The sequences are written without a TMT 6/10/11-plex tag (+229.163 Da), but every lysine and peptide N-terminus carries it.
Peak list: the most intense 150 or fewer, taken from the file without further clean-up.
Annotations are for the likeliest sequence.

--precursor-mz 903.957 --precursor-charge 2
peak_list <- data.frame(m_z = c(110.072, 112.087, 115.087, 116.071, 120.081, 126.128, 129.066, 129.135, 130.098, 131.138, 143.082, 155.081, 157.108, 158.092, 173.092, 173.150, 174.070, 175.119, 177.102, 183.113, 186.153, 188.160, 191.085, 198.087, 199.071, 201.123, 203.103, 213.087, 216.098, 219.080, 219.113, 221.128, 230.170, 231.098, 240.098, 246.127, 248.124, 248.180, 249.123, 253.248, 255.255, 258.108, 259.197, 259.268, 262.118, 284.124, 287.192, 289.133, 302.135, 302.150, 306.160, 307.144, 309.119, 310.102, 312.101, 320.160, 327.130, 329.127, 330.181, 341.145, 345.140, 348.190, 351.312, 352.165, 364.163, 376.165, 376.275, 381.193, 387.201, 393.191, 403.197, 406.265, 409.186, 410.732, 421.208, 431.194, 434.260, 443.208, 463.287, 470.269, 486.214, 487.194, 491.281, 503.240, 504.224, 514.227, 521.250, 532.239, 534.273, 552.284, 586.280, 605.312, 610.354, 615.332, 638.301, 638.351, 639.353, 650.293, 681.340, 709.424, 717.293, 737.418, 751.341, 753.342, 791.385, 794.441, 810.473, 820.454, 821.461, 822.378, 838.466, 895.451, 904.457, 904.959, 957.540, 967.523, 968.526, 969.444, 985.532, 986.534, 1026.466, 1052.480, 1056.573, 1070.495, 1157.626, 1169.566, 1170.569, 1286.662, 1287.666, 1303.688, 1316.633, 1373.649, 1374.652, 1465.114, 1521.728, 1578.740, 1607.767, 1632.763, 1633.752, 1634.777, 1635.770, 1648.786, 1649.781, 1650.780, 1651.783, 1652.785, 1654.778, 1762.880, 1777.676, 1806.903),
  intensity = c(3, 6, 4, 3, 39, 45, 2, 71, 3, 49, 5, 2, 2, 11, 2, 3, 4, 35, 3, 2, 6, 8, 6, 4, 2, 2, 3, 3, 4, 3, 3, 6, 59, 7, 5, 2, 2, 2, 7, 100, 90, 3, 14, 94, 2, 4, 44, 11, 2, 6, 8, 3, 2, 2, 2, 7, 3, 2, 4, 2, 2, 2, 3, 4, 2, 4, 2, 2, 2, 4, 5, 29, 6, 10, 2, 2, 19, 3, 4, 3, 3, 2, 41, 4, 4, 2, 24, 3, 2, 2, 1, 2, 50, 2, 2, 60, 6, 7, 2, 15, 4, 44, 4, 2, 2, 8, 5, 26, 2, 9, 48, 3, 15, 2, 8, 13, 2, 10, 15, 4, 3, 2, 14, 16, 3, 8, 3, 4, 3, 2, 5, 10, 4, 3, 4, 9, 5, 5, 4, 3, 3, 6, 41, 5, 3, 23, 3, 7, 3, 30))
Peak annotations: [(175.12, "y1 +R"), (306.16, "y2 +M"), (393.19, "y3 +S"), (521.25, "y4 +Q"), (650.29, "y5 +E"), (751.34, "y6 +T"), (822.38, "y7 +A"), (969.44, "y8 +F"), (1070.50, "y9 +T"), (1169.57, "y10 +V"), (1316.63, "y11 +F"), (1373.65, "y12 +G"), (287.19, "b1 +G"), (434.26, "b2 +F"), (491.28, "b3 +G"), (638.35, "b4 +F"), (737.42, "b5 +V"), (838.47, "b6 +T"), (985.53, "b7 +F"), (1056.57, "b8 +A"), (1157.63, "b9 +T"), (1286.66, "b10 +E"), (157.11, "y1-H2O"), (158.09, "y1-NH3"), (289.13, "y2-NH3"), (376.17, "y3-NH3"), (503.24, "y4-H2O"), (504.22, "y4-NH3"), (1052.48, "y9-H2O"), (820.45, "b6-H2O"), (967.52, "b7-H2O"), (259.20, "a1"), (406.27, "a2"), (463.29, "a3"), (610.35, "a4"), (709.42, "a5"), (810.47, "a6"), (957.54, "a7"), (1806.90, "precursor"), (155.08, "int AT-H2O"), (173.09, "int AT"), (183.11, "int VT-H2O"), (191.09, "int SM-CO"), (198.09, "int QS-H2O"), (201.12, "int VT"), (203.10, "int TE-CO"), (213.09, "int TE-H2O"), (216.10, "int QS"), (219.08, "int SM"), (219.11, "int FA"), (221.13, "int TF-CO"), (231.10, "int TE"), (240.10, "int EQ-H2O"), (249.12, "int TF"), (258.11, "int EQ"), (284.12, "int ATE-H2O"), (302.14, "int ATE"), (302.15, "int TFA-H2O"), (320.16, "int TFA"), (327.13, "int EQS-H2O"), (330.18, "int FVT-H2O"), (345.14, "int EQS"), (348.19, "int FVT"), (352.17, "int FGF"), (421.21, "int TFAT"), (112.09, "immonium R-NH3"), (120.08, "immonium F"), (230.17, "intact tag"), (126.13, "reporter ion"), (129.14, "reporter ion"), (131.14, "reporter ion"), (639.35, "b4 M+1"), (821.46, "b6-H2O M+1"), (968.53, "b7-H2O M+1"), (986.53, "b7 M+1"), (1170.57, "y10 M+1"), (1287.67, "b10 M+1"), (1374.65, "y12 M+1")]
ID: GFGFVTFATEQSMR
P(correct): 0.99
Chemical formula: C79[13C]4H124N19[15N]O23S | Calculated mass: 1805.8973 Da | Share of listed intensity explained: 65% | Observed mass: 1805.899 Da | Order taken from the database: none

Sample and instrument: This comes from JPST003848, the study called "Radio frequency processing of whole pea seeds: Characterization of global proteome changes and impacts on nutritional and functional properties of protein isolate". Species sampled: Lathyrus oleraceus subsp. oleraceus. The sample: material: seed protein isolate. The digest was prepared with trypsin. Tandem mass spectra were obtained on Q Exactive.